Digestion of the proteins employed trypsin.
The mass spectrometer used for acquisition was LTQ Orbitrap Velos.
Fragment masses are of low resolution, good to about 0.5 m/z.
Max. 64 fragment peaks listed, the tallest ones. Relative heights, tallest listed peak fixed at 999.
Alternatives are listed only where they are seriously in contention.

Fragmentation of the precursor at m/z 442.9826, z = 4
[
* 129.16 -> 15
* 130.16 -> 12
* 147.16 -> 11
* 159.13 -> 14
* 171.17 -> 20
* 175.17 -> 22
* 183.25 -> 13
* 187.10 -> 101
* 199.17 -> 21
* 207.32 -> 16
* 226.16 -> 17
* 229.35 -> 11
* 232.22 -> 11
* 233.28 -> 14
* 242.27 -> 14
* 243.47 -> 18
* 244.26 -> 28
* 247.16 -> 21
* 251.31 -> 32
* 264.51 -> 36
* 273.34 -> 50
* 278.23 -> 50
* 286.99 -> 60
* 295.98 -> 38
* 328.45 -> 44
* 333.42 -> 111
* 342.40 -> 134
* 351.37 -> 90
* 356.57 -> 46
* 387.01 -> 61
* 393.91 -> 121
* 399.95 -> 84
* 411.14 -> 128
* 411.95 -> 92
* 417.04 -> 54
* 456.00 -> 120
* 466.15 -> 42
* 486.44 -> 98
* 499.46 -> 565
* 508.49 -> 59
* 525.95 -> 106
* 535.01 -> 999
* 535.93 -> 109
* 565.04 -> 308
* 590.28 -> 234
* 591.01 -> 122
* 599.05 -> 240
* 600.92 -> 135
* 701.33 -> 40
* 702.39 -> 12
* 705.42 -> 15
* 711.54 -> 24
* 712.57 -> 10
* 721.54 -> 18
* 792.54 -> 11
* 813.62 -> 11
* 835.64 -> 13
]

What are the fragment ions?
333.42: y(8)+++ or y(2), 351.37: b(6)++, 387.01: b(7)++, 456.00: y(7)++, 486.44: b(4), 499.46: y(8)++, 525.95: y(9)-H2O++, 535.01: y(9)++, 599.05: y(10)++, 701.33: b(6), 702.39: b(6) isotope, 711.54: y(5), 712.57: y(5) isotope

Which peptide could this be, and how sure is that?
IRDTSQASAQHQLWK
Probability correct: 99%
Other candidates: none found